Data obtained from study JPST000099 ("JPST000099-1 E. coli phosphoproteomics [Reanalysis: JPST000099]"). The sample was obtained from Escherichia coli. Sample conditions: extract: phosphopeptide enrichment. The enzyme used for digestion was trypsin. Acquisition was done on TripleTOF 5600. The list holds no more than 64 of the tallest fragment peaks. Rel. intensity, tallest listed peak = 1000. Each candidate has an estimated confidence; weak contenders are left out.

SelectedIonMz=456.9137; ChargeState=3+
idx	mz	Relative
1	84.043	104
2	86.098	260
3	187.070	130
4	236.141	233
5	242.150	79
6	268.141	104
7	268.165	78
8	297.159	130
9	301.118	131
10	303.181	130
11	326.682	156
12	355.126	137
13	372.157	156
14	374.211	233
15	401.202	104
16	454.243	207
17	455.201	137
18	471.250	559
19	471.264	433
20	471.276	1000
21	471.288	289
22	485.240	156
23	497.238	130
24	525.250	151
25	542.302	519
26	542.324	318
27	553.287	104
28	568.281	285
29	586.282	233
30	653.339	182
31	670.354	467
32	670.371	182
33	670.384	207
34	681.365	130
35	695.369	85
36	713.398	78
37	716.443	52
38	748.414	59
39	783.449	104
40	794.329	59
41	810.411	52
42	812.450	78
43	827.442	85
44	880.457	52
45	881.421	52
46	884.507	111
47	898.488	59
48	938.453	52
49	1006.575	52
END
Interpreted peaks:
  86.098 imm. L/I
  236.141 y_4++
  242.150 internal-LQ
  297.159 internal-QAP
  301.118 b_3
  303.181 y_2
  355.126 b_4-NH3
  372.157 b_4
  374.211 y_3
  454.243 y_4-NH3
  471.264 y_4
  485.240 b_5
  542.302 y_5
  568.281 b_6-H2O
  586.282 b_6
  653.339 y_6-NH3
  670.371 y_6
  681.365 b_7-H2O
  783.449 y_7
  810.411 b_8-NH3
  827.442 b_8
  880.457 b_9-H2O
  881.421 b_9-NH3
  884.507 y_8
  898.488 b_9
Ranking: {"NADALTLQAPAQR": 0.99}
Modified residues: none
Calculated mass: 1367.7157 Da
Intensity explained: 49%
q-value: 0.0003
Stretches of unproven order: N1-D3, Q12-R13